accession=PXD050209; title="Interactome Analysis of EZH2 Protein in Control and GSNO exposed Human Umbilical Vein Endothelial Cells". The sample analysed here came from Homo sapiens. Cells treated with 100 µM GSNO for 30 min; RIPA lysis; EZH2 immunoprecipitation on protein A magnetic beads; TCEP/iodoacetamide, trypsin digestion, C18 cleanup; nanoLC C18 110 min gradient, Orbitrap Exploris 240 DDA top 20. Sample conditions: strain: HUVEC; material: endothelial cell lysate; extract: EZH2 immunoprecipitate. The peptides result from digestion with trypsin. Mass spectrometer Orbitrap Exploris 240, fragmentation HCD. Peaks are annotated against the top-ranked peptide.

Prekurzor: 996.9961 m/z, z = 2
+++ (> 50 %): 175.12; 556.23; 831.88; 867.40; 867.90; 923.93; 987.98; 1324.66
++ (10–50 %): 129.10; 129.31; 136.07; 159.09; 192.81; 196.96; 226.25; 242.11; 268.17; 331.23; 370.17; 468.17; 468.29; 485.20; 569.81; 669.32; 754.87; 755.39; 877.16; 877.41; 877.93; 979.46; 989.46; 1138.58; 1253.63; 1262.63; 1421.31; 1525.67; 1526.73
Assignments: y3 at 331.23; y4 at 468.29; y10 at 1138.58; y10(2+) at 569.81; y11 at 1253.63; y12 at 1324.66; b2 at 242.11; b3 at 370.17; b4 at 485.20; b5 at 556.23; b6 at 669.32; b14 at 1525.67; b15(2+) at 831.88; b16(2+) at 867.40; b17(2+) at 923.93; y1-H2O at 129.10; b4-NH3 at 468.17; prec-H2O(2+) at 987.98; b16(2+) isotope at 867.90
Peptide call: (+27.99)-NVQDAIADAEQRGEHALK - 90%
Modifications: formylation on the N-terminus | Elemental formula: C82H133N27O31 | Monoisotopic mass: 1991.9661 Da | Error: +5.8 ppm | Intensity explained: 61% | Bonds covered: 11 of 17 | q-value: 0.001 | Protein match: Keratin, type II cytoskeletal 2 epidermal (KRT2, P35908) | Taxon: Homo sapiens